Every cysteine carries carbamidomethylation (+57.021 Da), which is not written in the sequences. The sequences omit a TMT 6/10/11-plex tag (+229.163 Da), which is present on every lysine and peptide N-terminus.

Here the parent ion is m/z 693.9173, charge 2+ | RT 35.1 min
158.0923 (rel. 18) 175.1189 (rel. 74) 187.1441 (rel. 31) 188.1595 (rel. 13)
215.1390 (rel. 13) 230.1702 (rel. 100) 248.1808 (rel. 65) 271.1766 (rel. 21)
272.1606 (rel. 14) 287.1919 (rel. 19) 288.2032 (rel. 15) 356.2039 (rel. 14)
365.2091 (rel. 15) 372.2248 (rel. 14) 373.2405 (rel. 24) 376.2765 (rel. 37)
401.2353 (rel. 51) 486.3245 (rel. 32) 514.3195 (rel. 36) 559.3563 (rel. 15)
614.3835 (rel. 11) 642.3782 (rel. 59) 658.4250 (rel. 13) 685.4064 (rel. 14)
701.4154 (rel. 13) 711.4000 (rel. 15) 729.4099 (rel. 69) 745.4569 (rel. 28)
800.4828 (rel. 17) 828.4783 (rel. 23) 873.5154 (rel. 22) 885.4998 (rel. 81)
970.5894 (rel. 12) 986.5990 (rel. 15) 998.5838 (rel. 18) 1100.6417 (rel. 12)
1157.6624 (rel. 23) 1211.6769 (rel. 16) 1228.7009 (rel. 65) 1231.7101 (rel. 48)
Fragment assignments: 175.1189 is y1 +R, 288.2032 is y2 +L, 559.3563 is y5 +GLT, 658.4250 is y6 +V, 745.4569 is y7 +S, 873.5154 is y8 +Q, 986.5990 is y9 +L, 1100.6417 is y10 +N, 287.1919 is b1 +G, 401.2353 is b2 +N, 514.3195 is b3 +L, 642.3782 is b4 +Q, 729.4099 is b5 +S, 828.4783 is b6 +V, 885.4998 is b7 +G, 998.5838 is b8 +L, 158.0923 is y1-NH3, 271.1766 is y2-NH3, 372.2248 is y3-NH3, 711.4000 is b5-H2O, 373.2405 is a2, 486.3245 is a3, 614.3835 is a4, 701.4154 is a5, 800.4828 is a6, 970.5894 is a8, 685.4064 is p-NH3²⁺, 187.1441 is internal-LT-CO, 215.1390 is internal-LT, 272.1606 is internal-GLT, 230.1702 is intact tag
Peptide call: GNLQSVGLTLR, probability 99%
Mass error: +0.5 ppm; Share of listed intensity explained: 75%; Bond coverage: 10 of 10; Source protein: PDZ domain-containing protein 8 (Pdzd8, D3ZXY2); Location: 371-381; Species: Rattus norvegicus

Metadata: Material from Rattus norvegicus was analysed. enzyme=trypsin. Spectra from Orbitrap Fusion, fragmentation method HCD.